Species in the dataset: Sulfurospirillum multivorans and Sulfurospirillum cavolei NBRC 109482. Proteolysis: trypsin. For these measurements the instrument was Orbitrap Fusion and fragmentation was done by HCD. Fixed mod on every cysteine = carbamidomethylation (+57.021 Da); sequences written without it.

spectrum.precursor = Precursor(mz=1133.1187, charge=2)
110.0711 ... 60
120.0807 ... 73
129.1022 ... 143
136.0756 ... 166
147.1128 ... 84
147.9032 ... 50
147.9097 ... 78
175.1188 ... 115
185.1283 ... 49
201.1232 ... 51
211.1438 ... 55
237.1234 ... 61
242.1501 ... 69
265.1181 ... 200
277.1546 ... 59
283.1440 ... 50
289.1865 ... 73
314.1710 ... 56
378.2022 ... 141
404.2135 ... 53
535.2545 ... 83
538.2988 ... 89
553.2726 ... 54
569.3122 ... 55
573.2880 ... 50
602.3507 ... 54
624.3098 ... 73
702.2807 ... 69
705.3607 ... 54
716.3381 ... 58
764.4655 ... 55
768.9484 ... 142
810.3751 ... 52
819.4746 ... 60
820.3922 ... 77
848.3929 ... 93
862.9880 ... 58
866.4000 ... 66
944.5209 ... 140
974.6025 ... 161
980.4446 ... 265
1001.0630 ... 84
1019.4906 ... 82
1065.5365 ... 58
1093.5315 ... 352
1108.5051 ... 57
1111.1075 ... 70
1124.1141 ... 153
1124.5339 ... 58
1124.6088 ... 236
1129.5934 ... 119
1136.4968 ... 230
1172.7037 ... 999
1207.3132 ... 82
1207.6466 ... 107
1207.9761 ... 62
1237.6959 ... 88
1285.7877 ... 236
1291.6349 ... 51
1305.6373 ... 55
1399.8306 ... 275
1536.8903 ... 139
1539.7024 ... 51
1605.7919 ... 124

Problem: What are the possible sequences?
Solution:
#1 TYIYSTHNLPTPILLSYLR (confidence 99%)

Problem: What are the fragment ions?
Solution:
immonium H: 110.0711
immonium Y: 136.0756
y1: 175.1188
internal-LS: 201.1232
internal-LP: 211.1438
a2: 237.1234
b2: 265.1181
internal-YI: 277.1546
b3: 378.2022
y4: 538.2988
y6: 764.4655
y13++: 768.9484
y14++: 819.4746
b7-H2O: 848.3929
y15++: 862.9880
b7: 866.4000
y16++: 944.5209
y8: 974.6025
b8: 980.4446
y17++: 1001.0630
a9: 1065.5365
b9: 1093.5315
precursor-H2O++: 1124.1141
precursor-NH3++: 1124.6088
y10: 1172.7037
y11: 1285.7877
b11: 1291.6349
y12: 1399.8306
y13: 1536.8903

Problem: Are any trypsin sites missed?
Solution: The peptide contains none.

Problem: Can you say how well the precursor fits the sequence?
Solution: Using the theoretical m/z of 1133.1175, one obtains an error of +1.0 ppm.